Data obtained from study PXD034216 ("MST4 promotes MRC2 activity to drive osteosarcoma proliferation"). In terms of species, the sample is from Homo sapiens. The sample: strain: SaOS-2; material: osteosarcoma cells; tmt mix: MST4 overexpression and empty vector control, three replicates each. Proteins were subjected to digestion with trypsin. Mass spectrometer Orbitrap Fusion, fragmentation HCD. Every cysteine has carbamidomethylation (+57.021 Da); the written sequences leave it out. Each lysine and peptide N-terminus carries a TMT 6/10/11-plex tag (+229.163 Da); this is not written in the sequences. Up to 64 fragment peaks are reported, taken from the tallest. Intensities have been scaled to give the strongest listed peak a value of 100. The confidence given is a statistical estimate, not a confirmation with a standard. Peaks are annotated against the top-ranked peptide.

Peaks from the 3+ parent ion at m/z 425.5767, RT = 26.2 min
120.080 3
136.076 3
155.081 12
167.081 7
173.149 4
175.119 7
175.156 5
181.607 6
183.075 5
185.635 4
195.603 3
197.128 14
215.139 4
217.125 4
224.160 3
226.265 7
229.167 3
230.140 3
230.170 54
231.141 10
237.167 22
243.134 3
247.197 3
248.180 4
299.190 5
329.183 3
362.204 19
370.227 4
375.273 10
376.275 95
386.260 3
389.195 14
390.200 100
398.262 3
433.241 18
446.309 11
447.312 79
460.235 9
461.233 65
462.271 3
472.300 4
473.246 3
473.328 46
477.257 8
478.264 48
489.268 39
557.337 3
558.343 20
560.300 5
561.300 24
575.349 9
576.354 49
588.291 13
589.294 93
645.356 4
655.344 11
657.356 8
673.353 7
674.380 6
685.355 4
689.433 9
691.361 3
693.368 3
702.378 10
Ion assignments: y1 376.275 | y2 473.328 | y2^2 237.167 | b1 390.200 | b2 489.268 | b4 673.353 | b4-H2O 655.344 | a1 362.204 | a4 645.356 | intact tag 230.170
Ranked matches:
* CVPSEPK (probable, 95%)
Monoisotopic mass: 1273.7106 Da | Precursor mass error: -1.8 ppm | Bond coverage: 5 of 6 | Protein match: 2',5'-phosphodiesterase 12 (PDE12, Q6L8Q7) | Position in protein: 42-48 | Protein's organism: Homo sapiens | Residues the ladder does not order: P3-S4